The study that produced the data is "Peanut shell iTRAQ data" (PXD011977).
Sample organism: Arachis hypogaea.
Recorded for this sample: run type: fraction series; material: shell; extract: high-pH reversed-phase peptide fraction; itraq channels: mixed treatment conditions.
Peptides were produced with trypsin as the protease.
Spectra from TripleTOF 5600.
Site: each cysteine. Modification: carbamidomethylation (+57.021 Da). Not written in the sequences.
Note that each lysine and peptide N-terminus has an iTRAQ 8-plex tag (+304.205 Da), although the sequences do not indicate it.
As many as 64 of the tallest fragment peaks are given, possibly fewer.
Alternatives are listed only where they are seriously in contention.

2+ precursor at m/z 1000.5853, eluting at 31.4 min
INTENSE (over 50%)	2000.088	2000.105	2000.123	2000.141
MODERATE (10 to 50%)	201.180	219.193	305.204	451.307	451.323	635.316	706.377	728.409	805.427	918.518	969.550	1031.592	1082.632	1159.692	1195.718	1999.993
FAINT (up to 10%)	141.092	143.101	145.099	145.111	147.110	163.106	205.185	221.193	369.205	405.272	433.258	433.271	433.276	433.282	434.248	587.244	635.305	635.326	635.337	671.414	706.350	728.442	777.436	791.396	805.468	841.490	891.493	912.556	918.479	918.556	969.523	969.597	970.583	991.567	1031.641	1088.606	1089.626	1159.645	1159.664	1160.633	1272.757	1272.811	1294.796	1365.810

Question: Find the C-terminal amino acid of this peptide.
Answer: Residue: lysine (K).

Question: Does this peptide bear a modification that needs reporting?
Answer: None.

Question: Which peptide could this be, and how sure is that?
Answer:
* QSDAVLLGAIGGYK | almost certain

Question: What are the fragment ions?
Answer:
| m/z | ion |
|---|---|
| 451.32 | y1 +K |
| 671.41 | y3 +GY |
| 912.56 | y6 +AIG |
| 969.55 | y7 +G |
| 1082.63 | y8 +L |
| 1195.72 | y9 +L |
| 1294.80 | y10 +V |
| 433.27 | b1 +Q |
| 635.33 | b3 +SD |
| 706.38 | b4 +A |
| 805.43 | b5 +V |
| 918.52 | b6 +L |
| 1031.59 | b7 +L |
| 1088.61 | b8 +G |
| 1159.66 | b9 +A |
| 1272.76 | b10 +I |
| 405.27 | a1 |
| 777.44 | a5 |
| 991.57 | precursor-H2O++ |

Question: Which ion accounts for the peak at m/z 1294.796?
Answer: The identity of the m/z 1294.796 peak is y10: the last 10 residues (VLLGAIGGYK), charge 1+.